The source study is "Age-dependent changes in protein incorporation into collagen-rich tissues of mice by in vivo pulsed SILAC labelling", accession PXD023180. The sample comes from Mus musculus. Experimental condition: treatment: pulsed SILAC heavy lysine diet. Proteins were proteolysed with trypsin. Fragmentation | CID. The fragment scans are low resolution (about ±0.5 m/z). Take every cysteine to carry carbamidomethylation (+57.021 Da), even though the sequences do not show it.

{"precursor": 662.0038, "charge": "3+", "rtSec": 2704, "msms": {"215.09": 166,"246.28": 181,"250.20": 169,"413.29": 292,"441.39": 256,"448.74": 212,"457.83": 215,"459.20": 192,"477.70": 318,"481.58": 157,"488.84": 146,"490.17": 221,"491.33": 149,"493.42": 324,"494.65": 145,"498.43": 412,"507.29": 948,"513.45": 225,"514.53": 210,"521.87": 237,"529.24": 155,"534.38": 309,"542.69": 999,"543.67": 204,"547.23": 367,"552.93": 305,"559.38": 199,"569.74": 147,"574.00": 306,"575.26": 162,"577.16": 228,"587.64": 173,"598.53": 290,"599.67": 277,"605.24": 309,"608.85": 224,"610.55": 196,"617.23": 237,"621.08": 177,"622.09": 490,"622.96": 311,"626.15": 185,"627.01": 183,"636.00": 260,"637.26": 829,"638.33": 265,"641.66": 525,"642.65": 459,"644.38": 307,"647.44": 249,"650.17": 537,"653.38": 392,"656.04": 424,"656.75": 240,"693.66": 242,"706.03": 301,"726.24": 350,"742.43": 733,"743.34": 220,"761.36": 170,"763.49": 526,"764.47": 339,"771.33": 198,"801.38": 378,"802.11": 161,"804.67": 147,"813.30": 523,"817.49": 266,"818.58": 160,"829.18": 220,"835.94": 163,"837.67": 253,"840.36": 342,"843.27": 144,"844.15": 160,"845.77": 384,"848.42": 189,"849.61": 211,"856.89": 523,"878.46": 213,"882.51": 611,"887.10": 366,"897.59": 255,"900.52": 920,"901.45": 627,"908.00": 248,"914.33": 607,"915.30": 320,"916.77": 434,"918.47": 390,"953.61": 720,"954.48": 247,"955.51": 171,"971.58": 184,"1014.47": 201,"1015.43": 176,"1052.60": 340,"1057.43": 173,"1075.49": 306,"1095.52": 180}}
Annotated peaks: y4 (498.43) | y6 (742.43) | y8 (900.52) | y9 (971.58) | y15(2+) (845.77) | b4 (441.39) | b8 (914.33) | b8(2+) (457.83) | b9(2+) (507.29) | b10(2+) (542.69) | b12(2+) (622.09) | b15(2+) (817.49) | b17(2+) (916.77) | precursor-H2O(3+) (656.04) | y6 M+1 (743.34) | y8 M+1 (901.45) | b8 M+1 (915.30)
Call: GHVFEESQVAGTPM(ox)FVVK(+6) (weak, 55%); else GHVFEESQVAGTP(ox)MFVVK(+6) (weak, 45%)
Taxon: Mus musculus
Neutral mass: 1982.990 Da